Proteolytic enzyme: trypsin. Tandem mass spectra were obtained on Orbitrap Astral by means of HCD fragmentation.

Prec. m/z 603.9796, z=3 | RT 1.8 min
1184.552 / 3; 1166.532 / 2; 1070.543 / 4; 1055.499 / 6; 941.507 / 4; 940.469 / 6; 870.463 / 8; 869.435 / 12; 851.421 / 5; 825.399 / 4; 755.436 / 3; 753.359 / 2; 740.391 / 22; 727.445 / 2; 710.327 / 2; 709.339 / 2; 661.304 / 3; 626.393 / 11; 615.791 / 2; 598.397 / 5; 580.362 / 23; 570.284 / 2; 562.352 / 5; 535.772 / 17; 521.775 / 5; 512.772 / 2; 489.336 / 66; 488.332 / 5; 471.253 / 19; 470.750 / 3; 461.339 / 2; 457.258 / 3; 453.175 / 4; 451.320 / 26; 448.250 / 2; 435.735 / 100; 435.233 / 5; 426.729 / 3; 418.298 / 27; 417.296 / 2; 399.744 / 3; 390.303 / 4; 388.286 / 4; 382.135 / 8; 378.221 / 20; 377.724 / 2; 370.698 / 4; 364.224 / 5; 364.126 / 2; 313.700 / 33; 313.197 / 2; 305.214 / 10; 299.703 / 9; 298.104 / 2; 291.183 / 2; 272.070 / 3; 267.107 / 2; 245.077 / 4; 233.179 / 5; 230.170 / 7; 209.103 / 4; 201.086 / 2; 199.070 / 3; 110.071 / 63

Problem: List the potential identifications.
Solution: [TMTpro]-LAHEDAEC[Carbamidomethyl]EK[TMTpro]
Match probability: 0.99
Other contenders: nothing close

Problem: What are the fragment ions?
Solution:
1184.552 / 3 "n/a"; 1166.532 / 2 "y_7-H2O"; 1070.543 / 4 "b_7"; 1055.499 / 6 "y_6"; 941.507 / 4 "b_6"; 940.469 / 6 "y_5"; 870.463 / 8 "b_5"; 869.435 / 12 "y_4"; 851.421 / 5 "y_4-H2O"; 825.399 / 4 "n/a"; 755.436 / 3 "b_4"; 753.359 / 2 "n/a"; 740.391 / 22 "y_3"; 727.445 / 2 "a_4"; 710.327 / 2 "n/a"; 709.339 / 2 "n/a"; 661.304 / 3 "y_8++"; 626.393 / 11 "b_3"; 615.791 / 2 "b_8++"; 598.397 / 5 "a_3"; 580.362 / 23 "y_2"; 570.284 / 2 "n/a"; 562.352 / 5 "y_2-H2O"; 535.772 / 17 "b_7++"; 521.775 / 5 "n/a"; 512.772 / 2 "n/a"; 489.336 / 66 "b_2"; 488.332 / 5 "n/a"; 471.253 / 19 "b_6++"; 470.750 / 3 "n/a"; 461.339 / 2 "a_2"; 457.258 / 3 "n/a"; 453.175 / 4 "internal AHED"; 451.320 / 26 "y_1"; 448.250 / 2 "n/a"; 435.735 / 100 "b_5++"; 435.233 / 5 "n/a"; 426.729 / 3 "b_5-H2O++"; 418.298 / 27 "b_1"; 417.296 / 2 "n/a"; 399.744 / 3 "n/a"; 390.303 / 4 "a_1"; 388.286 / 4 "n/a"; 382.135 / 8 "internal HED"; 378.221 / 20 "b_4++"; 377.724 / 2 "n/a"; 370.698 / 4 "y_3++"; 364.224 / 5 "n/a"; 364.126 / 2 "internal HED-H2O"; 313.700 / 33 "b_3++"; 313.197 / 2 "n/a"; 305.214 / 10 "intact tag"; 299.703 / 9 "n/a"; 298.104 / 2 "n/a"; 291.183 / 2 "n/a"; 272.070 / 3 "n/a"; 267.107 / 2 "internal HE"; 245.077 / 4 "internal ED"; 233.179 / 5 "n/a"; 230.170 / 7 "n/a"; 209.103 / 4 "internal AH"; 201.086 / 2 "internal AE"; 199.070 / 3 "n/a"; 110.071 / 63 "imm H"

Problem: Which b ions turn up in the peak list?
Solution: b1, b2, b3, b4, b5, b6, b7 and b8.

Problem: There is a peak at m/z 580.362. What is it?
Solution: That's y_2 at m/z 580.362, in other words the last 2 residues (EK), charge 1+.

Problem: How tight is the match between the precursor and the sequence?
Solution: The expected m/z is 603.9814, making the error -3.0 ppm.

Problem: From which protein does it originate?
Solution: ATP-binding cassette sub-family F member 2 (ABCF2, Q9UG63), residues 179 to 188.